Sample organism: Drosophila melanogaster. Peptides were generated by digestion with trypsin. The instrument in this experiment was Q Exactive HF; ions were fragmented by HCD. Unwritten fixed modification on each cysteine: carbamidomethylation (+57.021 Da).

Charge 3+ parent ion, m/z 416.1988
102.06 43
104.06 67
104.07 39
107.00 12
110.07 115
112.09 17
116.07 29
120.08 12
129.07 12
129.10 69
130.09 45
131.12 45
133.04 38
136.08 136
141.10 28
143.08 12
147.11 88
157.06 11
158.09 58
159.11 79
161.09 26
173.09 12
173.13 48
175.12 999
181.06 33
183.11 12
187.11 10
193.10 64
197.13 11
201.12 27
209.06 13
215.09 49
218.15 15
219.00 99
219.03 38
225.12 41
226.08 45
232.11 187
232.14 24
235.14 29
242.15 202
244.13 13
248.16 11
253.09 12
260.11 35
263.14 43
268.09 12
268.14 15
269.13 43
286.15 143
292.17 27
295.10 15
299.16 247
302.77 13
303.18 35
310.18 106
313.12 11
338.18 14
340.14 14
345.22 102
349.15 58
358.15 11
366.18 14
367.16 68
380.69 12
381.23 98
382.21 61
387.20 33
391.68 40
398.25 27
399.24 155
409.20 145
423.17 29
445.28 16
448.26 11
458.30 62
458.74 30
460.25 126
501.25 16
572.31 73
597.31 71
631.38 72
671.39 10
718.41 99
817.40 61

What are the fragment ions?
102.06  a1
110.07  imm H
112.09  imm R-17
136.08  imm Y
158.09  y1-17
159.11  int. SV-28
175.12  y1
187.11  int. SV
226.08  b2-18
232.14  y2
244.13  int. SVG
253.09  int. HD
299.16  y5^2+
313.12  b3-18
345.22  y3
358.15  int. GYH
366.18  int. HDI
380.69  y6^2+
409.20  y7^2+
458.74  y8^2+
460.25  y4
597.31  y5
817.40  y7

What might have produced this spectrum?
1. ENSVGYHDIGR	0.99

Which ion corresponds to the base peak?
The signal at m/z 175.12 is annotated y1: the last residue (R), charge 1+.

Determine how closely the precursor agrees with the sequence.
The calculated m/z is 416.1985, so the error is +0.6 ppm.